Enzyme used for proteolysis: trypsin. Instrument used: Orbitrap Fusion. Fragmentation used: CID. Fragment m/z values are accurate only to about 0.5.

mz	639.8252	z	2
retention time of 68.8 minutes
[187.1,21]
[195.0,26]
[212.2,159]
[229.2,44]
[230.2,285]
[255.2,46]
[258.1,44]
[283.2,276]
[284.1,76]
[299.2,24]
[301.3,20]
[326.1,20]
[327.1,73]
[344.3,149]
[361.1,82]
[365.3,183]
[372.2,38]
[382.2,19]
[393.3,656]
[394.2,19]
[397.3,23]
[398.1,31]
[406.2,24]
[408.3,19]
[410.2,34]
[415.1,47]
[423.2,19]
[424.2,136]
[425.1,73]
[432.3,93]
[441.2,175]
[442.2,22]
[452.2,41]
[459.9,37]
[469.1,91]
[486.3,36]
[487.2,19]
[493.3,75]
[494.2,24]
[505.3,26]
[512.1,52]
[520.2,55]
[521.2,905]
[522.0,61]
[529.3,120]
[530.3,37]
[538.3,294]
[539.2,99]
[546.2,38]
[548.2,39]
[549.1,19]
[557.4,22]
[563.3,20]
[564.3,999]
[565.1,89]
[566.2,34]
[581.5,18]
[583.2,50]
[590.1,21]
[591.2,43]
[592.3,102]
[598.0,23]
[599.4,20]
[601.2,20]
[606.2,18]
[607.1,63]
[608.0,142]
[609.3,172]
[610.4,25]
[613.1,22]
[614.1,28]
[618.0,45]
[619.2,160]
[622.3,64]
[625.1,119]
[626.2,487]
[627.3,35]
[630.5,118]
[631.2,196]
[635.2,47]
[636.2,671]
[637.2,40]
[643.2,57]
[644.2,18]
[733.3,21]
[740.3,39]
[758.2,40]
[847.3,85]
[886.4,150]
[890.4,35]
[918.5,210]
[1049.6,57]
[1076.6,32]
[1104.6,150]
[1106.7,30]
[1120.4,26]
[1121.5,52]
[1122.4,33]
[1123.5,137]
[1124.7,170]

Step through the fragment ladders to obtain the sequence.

With a charge of 2+, the precursor at m/z 639.8252 amounts to 1277.636 Da as a neutral molecule.

y series, read from the C-terminus, starting from water plus a proton (19.018):
y2 361.1: +342.1 = maybe R + W; order not shown
y3 432.3: +71.2 = A
y 886.4: +454.1 = maybe K(+229.16) + P; order not shown
Subtracting the last y ion from MH+: 392.2 = Y with the terminal +229.16

b ions, from the N-terminus, starting at a proton (1.007):
b1 393.3: +392.3 = Y with the terminal +229.16
b2 521.2: +127.9 = Q
b3 636.2: +115.0 = D
b4 733.3: +97.1 = P
b5 847.3: +114.0 = N
b6 918.5: +71.2 = A
b7 1104.6: +186.1 = W
MH+ - H2O - last b ion: 156.0 = R

Answer: the peptide is [TMT6plex]-YQDPNAWR, with calculated mass 1277.636 Da.

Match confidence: 99%
Ion assignments:
344.3: y2-NH3
361.1: y2
365.3: a1
393.3: b1
394.2: b1 M+1
432.3: y3
493.3: a2
521.2: b2
529.3: y4-NH3
530.3: y4-NH3 M+1
619.2: b3-NH3
636.2: b3
637.2: b3 M+1
733.3: b4
740.3: y6-H2O
847.3: b5
886.4: y7
918.5: b6
1076.6: a7
1104.6: b7